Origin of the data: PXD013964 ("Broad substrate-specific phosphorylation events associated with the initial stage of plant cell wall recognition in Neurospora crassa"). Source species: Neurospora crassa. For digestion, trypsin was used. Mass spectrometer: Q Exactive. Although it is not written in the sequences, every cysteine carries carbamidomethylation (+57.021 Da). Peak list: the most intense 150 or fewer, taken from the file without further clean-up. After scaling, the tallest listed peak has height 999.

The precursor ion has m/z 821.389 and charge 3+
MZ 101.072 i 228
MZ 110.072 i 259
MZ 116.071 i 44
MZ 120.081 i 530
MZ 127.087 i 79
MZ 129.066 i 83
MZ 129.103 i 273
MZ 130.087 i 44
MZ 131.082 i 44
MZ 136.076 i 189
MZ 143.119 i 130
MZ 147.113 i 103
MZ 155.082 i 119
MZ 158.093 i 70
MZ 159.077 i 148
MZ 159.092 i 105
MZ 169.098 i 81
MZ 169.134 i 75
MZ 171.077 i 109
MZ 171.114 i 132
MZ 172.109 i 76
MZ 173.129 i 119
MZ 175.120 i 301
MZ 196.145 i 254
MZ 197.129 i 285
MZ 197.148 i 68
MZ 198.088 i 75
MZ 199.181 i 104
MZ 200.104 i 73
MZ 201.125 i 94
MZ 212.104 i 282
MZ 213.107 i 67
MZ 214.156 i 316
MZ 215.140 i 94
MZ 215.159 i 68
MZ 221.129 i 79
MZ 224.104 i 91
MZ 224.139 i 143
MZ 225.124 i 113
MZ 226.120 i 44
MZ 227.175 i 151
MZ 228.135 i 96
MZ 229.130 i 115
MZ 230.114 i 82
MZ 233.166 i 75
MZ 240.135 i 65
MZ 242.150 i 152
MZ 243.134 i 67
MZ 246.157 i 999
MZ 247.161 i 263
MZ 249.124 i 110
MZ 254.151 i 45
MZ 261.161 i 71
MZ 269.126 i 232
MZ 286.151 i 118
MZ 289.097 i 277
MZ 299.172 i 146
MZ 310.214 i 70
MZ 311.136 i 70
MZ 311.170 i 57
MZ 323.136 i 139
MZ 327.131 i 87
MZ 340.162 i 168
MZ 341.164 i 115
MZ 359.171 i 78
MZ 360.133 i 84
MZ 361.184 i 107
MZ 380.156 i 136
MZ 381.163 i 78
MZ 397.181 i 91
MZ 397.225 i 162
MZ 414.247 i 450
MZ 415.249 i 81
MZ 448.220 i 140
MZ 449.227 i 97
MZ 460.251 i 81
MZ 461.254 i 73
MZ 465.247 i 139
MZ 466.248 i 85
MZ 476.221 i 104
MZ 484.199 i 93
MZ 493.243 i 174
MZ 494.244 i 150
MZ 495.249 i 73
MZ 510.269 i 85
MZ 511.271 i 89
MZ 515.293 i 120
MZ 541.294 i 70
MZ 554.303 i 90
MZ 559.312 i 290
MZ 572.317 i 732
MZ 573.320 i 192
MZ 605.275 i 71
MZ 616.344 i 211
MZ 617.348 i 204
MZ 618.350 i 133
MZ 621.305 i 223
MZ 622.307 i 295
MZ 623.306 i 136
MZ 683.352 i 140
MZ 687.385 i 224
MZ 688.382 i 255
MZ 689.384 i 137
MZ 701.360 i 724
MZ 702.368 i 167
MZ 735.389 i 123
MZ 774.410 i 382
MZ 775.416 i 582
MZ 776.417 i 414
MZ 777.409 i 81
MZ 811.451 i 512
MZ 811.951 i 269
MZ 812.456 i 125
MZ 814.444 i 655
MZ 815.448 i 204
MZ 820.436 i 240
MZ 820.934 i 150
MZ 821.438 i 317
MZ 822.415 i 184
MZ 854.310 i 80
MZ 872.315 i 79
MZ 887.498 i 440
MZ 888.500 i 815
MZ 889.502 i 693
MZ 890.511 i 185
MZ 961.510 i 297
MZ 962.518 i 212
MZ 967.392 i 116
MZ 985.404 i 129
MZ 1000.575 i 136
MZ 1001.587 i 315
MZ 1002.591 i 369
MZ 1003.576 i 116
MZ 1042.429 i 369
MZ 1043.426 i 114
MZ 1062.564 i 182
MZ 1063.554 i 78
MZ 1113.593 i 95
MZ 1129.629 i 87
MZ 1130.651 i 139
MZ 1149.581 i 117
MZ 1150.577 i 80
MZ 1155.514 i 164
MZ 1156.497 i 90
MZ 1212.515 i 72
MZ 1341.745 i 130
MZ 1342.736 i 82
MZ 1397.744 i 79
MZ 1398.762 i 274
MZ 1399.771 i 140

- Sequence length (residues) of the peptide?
  Number of residues: 25.

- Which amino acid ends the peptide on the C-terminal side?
  Arginine [R].

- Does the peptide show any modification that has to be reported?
  No, none to report.

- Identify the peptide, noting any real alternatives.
  GSAMHGDESLGLGTSTFLEGTPAAR (99%)

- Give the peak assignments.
  175.120 y1+; 246.157 y2+; 414.247 y4+; 515.293 y5+; 572.317 y6+; 701.360 y7+; 814.444 y8+; 961.510 y9+; 1062.564 y10+; 484.199 b5+; 872.315 b9+; 985.404 b10+; 1042.429 b11+; 1155.514 b12+; 158.093 y1-NH3+; 229.130 y2-NH3+; 397.225 y4-NH3+; 554.303 y6-H2O+; 683.352 y7-H2O+; 198.088 b3-H2O+; 854.310 b9-H2O+; 967.392 b10-H2O+; 228.135 GLG internal; 240.135 PAA internal; 110.072 Imm-H; 120.081 Imm-F; 247.161 y2+ 13C; 415.249 y4+ 13C; 573.320 y6+ 13C; 702.368 y7+ 13C; 815.448 y8+ 13C; 962.518 y9+ 13C; 1043.426 b11+ 13C

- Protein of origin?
  Pal1-domain-containing protein (NCU00687, Q7SHW7), residues 320 to 344.

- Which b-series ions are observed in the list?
  b5, b9, b10, b11 and b12.